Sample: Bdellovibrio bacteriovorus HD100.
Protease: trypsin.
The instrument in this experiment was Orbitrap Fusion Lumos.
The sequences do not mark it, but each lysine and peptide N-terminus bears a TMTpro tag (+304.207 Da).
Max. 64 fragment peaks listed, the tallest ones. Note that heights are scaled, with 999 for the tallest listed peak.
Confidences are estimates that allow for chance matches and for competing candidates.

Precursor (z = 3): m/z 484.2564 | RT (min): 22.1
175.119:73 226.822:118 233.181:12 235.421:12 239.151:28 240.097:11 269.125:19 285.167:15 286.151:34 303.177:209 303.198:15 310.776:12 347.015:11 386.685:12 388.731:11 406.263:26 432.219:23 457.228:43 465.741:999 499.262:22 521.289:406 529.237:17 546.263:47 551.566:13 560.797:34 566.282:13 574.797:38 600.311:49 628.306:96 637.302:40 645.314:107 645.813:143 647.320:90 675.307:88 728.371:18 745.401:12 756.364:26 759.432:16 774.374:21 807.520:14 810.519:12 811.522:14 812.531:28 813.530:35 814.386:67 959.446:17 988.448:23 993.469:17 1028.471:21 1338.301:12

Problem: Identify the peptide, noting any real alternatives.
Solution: TDVRENEQR (prob. 0.99)

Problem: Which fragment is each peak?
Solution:
  175.119 y1
  303.177 y2
  432.219 y3
  546.263 y4
  675.307 y5
  465.741 y7²⁺
  406.263 b1
  521.289 b2
  388.731 b4²⁺
  574.797 b7²⁺
  285.167 y2-H2O
  286.151 y2-NH3
  529.237 y4-NH3
  814.386 y6-NH3
  457.228 y7-NH3²⁺
  1028.471 y8-NH3
  759.432 b4-NH3
  566.282 b7-NH3²⁺
  499.262 internal VREN

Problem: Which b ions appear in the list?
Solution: b1, b2, b4 and b7.

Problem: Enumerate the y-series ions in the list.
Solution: y1, y2, y3, y4, y5 and y7.

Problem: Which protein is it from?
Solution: Uncharacterized protein (Bd0635, Q6MQ49), residues 22 to 30.

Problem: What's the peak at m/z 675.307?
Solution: m/z: 675.307 | Ion: y5 | Description: the last 5 residues (ENEQR), charge 1+